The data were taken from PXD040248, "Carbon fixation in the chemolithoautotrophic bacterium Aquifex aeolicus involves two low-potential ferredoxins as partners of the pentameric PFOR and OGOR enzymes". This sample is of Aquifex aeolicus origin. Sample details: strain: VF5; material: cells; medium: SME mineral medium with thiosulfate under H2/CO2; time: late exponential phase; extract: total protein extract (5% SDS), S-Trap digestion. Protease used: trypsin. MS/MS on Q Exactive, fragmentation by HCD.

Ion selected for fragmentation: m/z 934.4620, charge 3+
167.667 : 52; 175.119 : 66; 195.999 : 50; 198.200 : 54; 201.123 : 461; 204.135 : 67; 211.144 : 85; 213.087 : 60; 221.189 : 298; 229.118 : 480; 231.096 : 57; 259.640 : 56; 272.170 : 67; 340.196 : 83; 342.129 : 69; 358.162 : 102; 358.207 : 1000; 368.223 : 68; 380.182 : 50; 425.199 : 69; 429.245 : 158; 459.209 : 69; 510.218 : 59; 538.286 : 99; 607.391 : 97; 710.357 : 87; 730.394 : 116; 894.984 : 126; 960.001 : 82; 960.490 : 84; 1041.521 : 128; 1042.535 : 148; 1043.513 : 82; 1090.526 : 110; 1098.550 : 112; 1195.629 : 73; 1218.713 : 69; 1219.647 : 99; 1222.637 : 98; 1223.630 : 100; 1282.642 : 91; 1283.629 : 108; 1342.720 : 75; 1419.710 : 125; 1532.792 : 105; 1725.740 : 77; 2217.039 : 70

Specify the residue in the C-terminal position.
It is lysine (K).

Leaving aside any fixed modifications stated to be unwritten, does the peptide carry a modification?
No, there is none to report.

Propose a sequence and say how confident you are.
#1 VEETFNYMGVVLHELYFGMLAPGGK (confidence 0.99)

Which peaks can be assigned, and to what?
a2: 201.123
y2: 204.135
internal ET-H2O: 213.087
b2: 229.118
internal ET: 231.096
y4-H2O: 340.196
b3: 358.162
y4: 358.207
y5: 429.245
b4: 459.209
y13(2+): 710.357
y8: 730.394
y18(2+): 960.001
y19(2+): 1041.521
y20(2+): 1098.550
y12: 1282.642
y13: 1419.710
y14: 1532.792